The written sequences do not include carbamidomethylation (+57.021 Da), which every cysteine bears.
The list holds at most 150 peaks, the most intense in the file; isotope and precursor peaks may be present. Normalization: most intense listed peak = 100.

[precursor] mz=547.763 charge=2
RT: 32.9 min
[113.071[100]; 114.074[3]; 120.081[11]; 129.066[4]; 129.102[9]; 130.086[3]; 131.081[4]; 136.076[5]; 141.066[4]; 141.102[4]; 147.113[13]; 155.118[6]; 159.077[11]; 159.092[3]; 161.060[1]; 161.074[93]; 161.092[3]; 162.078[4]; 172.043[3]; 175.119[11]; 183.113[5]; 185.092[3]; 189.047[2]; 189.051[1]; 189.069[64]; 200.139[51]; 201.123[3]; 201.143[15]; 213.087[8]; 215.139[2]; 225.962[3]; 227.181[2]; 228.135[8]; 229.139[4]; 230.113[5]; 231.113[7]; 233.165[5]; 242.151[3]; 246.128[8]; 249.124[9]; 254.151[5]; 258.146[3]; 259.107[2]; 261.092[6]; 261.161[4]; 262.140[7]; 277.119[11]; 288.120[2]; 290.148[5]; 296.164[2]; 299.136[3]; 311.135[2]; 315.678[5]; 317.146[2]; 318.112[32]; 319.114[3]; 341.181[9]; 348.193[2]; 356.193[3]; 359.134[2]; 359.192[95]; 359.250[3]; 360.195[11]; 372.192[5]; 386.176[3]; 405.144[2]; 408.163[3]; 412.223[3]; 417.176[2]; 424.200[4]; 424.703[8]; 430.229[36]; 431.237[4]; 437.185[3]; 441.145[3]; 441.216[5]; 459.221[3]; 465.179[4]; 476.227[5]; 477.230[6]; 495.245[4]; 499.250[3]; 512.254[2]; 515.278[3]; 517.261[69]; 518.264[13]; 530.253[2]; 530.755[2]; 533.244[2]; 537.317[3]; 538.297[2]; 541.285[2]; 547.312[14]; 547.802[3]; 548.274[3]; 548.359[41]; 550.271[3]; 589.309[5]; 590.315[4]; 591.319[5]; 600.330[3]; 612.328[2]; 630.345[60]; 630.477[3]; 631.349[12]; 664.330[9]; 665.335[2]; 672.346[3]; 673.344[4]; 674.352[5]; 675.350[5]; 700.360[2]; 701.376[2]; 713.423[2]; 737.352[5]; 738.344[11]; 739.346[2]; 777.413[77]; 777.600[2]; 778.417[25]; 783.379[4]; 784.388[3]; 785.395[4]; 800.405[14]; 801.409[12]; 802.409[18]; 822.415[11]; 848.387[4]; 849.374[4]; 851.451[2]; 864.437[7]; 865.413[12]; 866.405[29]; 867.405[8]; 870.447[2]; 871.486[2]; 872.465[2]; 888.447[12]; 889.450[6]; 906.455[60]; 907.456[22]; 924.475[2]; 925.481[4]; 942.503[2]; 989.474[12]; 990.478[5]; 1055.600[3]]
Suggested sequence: GMEFLSAPDK
Posterior probability: 99%
Elemental formula: C48H75N11O16S
Explained intensity: 56%
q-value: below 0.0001
Measured neutral mass: 1093.511 Da
Residues the ladder does not order: G1-M2
Peak assignments: {"359.192": "y3", "161.074": "a2", "777.413": "y7", "517.261": "y5", "189.069": "b2", "630.345": "y6", "906.455": "y8", "430.229": "y4", "318.112": "b3", "778.417": "y7 iso1", "907.456": "y8 iso1", "518.264": "y5 iso1", "147.113": "y1", "631.349": "y6 iso1", "888.447": "y8-H2O", "277.119": "int(EF)", "159.077": "int(SA)", "120.081": "imm(F)", "360.195": "y3 iso1", "341.181": "y3-H2O", "129.102": "y1-H2O", "249.124": "int(EF-CO)", "213.087": "int(PD)", "262.140": "y2", "889.450": "y8-H2O iso1", "261.092": "int(ME)", "315.678": "y6(2+)", "233.165": "int(FL-CO)", "183.113": "int(LS-H2O)", "465.179": "b4", "431.237": "y4 iso1", "131.081": "int(SA-CO)", "141.066": "int(SA-H2O)", "162.078": "a2 iso1", "261.161": "int(FL)", "437.185": "a4", "201.123": "int(LS)", "319.114": "b3 iso1", "499.250": "y5-H2O", "185.092": "int(PD-CO)", "130.086": "y1-NH3", "412.223": "y4-H2O", "259.107": "int(EF-H2O)", "348.193": "int(FLS)"}

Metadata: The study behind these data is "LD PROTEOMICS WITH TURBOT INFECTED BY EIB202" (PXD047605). This sample is of Scophthalmus maximus origin. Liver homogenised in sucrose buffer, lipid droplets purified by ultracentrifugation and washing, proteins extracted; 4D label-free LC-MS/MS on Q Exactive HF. Conditions of this sample: material: liver lipid droplets; time: 48 hours post-injection; treatment: PBS injection (control). Proteins were cut into peptides with trypsin. MS/MS on Q Exactive HF, fragmentation by HCD.